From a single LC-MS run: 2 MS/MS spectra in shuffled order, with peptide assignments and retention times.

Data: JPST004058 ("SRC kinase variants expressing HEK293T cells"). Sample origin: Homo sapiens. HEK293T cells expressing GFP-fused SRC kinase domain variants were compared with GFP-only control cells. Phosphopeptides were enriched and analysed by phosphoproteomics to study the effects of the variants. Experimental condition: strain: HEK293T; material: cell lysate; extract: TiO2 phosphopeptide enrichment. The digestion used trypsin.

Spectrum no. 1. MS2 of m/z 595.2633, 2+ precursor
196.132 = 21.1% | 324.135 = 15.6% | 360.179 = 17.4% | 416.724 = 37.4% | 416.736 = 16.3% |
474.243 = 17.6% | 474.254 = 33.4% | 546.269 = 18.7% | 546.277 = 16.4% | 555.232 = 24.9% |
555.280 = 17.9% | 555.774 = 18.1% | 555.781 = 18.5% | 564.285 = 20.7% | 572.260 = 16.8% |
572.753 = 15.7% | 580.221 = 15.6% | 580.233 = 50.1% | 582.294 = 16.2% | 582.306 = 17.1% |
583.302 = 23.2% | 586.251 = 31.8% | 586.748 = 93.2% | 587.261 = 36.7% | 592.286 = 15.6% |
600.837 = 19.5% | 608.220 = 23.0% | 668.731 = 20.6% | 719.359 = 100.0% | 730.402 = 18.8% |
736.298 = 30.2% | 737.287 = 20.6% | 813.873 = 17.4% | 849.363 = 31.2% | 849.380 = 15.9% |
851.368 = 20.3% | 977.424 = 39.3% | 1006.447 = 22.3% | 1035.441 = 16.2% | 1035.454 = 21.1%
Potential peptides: {"Y(+79.97)NLHQIQGH": "98%"}
Matched peaks: 324.135: y3-NH3, 360.179: y6 2+, 416.724: y7 2+, 546.269: p-H3PO4 2+, 582.294: y5, 586.251: p-H2O 2+, 586.748: p-NH3 2+, 608.220: b4, 719.359: y6, 849.363: b6, 977.424: b7
Eluted at 17.0 min

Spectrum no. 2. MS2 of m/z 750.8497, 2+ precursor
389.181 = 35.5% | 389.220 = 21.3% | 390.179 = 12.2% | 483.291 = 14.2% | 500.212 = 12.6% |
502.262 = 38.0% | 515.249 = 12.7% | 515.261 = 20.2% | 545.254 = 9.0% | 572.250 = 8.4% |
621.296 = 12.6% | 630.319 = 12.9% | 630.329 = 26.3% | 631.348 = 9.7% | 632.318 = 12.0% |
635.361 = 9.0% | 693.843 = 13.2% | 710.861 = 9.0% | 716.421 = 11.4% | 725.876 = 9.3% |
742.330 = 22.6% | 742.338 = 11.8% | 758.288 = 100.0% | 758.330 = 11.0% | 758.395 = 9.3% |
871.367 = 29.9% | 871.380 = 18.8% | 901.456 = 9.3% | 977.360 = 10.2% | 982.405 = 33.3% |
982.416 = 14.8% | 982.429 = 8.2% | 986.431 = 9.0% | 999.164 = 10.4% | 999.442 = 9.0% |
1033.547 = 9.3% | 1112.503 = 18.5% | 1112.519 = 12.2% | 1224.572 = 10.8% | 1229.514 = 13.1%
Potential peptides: {"PYQLQIY(+79.97)PNER": "99%"}
Matched peaks: 389.181: b3, 483.291: QLQI internal, 500.212: y7 2+, 502.262: b4, 515.261: y4, 630.329: b5, 742.338: p-NH3 2+, 758.288: y5, 871.367: y6, 982.405: y7-NH3, 986.431: b7, 999.442: y7, 1112.519: y8
Eluted at 32.6 min